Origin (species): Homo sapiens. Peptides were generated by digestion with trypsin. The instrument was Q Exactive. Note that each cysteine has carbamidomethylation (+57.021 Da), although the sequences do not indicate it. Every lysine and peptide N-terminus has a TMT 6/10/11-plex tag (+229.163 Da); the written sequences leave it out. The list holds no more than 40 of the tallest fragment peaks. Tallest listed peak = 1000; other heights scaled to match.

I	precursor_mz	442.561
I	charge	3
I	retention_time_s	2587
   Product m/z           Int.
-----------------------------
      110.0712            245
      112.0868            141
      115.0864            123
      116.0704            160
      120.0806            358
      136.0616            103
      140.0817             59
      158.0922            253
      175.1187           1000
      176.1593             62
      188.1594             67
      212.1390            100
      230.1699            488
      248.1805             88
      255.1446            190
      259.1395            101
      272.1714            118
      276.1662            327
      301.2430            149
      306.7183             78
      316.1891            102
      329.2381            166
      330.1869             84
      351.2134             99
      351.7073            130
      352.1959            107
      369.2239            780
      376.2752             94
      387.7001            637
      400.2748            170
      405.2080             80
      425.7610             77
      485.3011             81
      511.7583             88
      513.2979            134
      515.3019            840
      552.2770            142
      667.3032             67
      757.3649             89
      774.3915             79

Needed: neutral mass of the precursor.
Using (m/z − 1.00728) × 3, the mass is 1324.661 Da.

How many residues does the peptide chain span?
A total of 9 residues.

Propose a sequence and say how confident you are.
RGSEDFETR
How sure: secure

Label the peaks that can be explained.
175.1187,y1
387.7001,b5²⁺
230.1699,tag ion
120.0806,imm. F
276.1662,y2
158.0922,y1-NH3
552.2770,y4
112.0868,imm. R-NH3
513.2979,b3-NH3
259.1395,y2-NH3
757.3649,b5-NH3
330.1869,b4²⁺
405.2080,y3
774.3915,b5
667.3032,y5

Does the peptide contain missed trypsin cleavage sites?
Cleavage was missed after R1, for a total of 1.

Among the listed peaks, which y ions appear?
y1, y2, y3, y4 and y5.

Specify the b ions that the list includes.
b4 and b5.

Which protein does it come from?
BCLAF1 and THRAP3 family member 3 (BCLAF3, A2AJT9), residues 190 to 198.